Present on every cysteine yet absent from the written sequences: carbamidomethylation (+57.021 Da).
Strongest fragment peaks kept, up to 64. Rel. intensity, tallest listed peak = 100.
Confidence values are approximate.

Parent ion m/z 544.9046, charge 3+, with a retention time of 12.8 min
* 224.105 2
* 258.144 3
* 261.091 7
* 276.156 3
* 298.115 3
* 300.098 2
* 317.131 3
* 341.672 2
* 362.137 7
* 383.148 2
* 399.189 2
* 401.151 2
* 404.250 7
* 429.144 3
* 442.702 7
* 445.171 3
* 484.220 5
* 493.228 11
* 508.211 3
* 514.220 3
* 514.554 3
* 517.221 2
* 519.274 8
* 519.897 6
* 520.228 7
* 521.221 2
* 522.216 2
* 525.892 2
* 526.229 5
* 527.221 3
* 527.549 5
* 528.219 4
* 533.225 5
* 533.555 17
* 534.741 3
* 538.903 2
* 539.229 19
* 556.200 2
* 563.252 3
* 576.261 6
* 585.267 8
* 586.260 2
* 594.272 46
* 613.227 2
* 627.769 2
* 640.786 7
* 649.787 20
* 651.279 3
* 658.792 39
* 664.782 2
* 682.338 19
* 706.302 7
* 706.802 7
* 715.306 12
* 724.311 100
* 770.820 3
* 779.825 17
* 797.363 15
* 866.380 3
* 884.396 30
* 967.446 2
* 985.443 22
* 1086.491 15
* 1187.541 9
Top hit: GQMETTTSDYDKEK (prob. 0.99)
Theoretical neutral mass: 1631.6985 Da
Precursor mass error: -4.0 ppm
Explained intensity: 78%
Cleavages seen: 11 of 13
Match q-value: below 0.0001
Precursor neutral mass: 1631.692 Da
Explained peaks: 724.311 is y12++ | 594.272 is y10++ | 658.792 is y11++ | 884.396 is y7 | 985.443 is y8 | 649.787 is y11-H2O++ | 682.338 is y5 | 539.229 is p-NH3+++ | 779.825 is y13-NH3++ | 797.363 is y6 | 1086.491 is y9 | 715.306 is y12-H2O++ | 493.228 is y8++ | 1187.541 is y10 | 519.274 is y4 | 585.267 is y10-H2O++ | 442.702 is y7++ | 404.250 is y3 | 362.137 is internal MET | 261.091 is internal ME | 484.220 is y8-H2O++ | 534.741 is y9-H2O++ | 429.144 is b4-NH3 | 258.144 is y2-H2O | 866.380 is y7-H2O | 317.131 is b3 | 276.156 is y2 | 341.672 is y5++ | 967.446 is y8-H2O | 538.903 is p-H2O+++ | 399.189 is y6++ | 522.216 is internal DYDK | 300.098 is b3-NH3

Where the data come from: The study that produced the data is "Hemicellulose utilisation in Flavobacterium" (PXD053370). Sample source (organism): Flavobacterium sp. F52. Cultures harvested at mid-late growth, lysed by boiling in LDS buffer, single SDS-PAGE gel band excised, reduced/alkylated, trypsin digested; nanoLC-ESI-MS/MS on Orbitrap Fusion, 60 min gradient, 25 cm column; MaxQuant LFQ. Conditions of this sample: material: whole cells; medium: minimal A medium with glucose. enzyme=trypsin. The instrument in this experiment was Orbitrap Fusion.